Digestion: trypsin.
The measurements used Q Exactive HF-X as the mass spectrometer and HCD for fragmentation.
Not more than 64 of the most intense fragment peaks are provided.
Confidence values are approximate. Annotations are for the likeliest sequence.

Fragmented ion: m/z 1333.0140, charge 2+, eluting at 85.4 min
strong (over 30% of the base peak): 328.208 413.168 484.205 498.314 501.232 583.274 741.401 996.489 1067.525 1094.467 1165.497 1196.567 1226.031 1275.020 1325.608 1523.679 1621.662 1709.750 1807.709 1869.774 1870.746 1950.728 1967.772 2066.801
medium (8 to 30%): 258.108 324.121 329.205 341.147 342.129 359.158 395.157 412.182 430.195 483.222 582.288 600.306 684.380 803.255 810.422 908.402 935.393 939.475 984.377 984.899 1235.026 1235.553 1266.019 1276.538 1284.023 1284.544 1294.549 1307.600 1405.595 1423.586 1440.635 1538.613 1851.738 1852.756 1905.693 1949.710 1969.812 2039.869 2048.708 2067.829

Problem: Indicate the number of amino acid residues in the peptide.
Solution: Length: 24 residues.

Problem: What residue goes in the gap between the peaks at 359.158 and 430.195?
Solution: The gap is 71.037, which matches alanine (A), residue mass 71.037.

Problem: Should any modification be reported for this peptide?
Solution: Yes, record carbamidomethylation on C7, phosphorylation on T10, phosphorylation on S17 and a heavy SILAC label on R24.

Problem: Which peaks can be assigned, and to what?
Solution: b2 = 258.108; y2 = 328.208; b3-18 = 341.147; b3-17 = 342.129; b3 = 359.158; b4-18 = 412.182; b4-17 = 413.168; b4 = 430.195; b5-18 = 483.222; b5-17 = 484.205; y4 = 498.314; b5 = 501.232; b6-18 = 582.288; b6-17 = 583.274; b6 = 600.306; y6 = 684.380; y7 = 741.401; y8-98 = 810.422; y8 = 908.402; y18-98^2 = 984.377; y10-98 = 996.489; y11-98 = 1067.525; y10 = 1094.467; y11 = 1165.497; y12-98 = 1196.567; y12-18 = 1276.538; p-98^2 = 1284.023; y12 = 1294.549; y13-98 = 1325.608; y13 = 1423.586; y14-98 = 1440.635; y14 = 1538.613; y15-98 = 1621.662; y17-98 = 1807.709; y17 = 1905.693; y18-17 = 2048.708; y19-98 = 2066.801

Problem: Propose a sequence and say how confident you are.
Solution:
1. QETAAVC(+57.02)GET(+79.97)DEEAGES(+79.97)GGEGIFR(+6.02), probability 0.99

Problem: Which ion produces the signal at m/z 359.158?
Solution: The peak at m/z 359.158 is the ion b3, which here means the first 3 residues (QET), charge 1+.

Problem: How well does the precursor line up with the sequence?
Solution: Calculated m/z: 1333.0088; error: +3.9 ppm.

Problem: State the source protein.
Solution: Proline-rich protein 12 (PRR12, Q9ULL5), residues 1552 to 1575.